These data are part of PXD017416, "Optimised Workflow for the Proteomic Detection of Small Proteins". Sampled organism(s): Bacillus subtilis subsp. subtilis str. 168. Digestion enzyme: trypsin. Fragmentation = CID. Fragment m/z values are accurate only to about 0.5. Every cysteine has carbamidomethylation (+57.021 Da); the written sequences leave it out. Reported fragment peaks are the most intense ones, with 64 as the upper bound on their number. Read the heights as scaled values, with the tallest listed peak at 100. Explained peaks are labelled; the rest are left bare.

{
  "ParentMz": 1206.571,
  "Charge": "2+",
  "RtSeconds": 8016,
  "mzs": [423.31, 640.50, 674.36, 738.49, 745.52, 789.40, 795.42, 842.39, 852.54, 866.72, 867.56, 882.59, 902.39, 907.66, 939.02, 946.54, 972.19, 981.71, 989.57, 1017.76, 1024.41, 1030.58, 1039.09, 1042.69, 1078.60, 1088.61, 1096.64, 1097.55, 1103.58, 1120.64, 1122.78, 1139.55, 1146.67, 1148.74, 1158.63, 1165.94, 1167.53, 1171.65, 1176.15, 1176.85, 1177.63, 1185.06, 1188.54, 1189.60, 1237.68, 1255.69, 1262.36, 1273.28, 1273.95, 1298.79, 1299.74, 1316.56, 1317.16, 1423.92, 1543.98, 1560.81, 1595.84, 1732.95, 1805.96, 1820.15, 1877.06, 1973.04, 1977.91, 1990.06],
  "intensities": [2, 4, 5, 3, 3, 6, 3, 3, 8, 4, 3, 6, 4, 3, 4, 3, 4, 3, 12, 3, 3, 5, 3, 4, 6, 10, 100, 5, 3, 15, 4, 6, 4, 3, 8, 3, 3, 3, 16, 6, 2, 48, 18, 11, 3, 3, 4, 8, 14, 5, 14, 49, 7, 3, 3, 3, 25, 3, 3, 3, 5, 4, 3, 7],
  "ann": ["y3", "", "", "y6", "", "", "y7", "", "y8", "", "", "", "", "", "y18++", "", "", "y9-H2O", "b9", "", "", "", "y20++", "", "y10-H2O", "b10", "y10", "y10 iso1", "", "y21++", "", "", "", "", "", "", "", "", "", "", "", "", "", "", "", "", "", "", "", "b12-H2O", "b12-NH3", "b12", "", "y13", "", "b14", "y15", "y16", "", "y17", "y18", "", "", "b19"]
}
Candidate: [Carbamyl]-EYVTGSHGDVLDPFGGSIDIYK
Confidence: uncertain
Close rivals: [Carbamyl]-EYVTGSHGDVIDPFGGSIDIYK - uncertain
Neutral mass: 2411.127 Da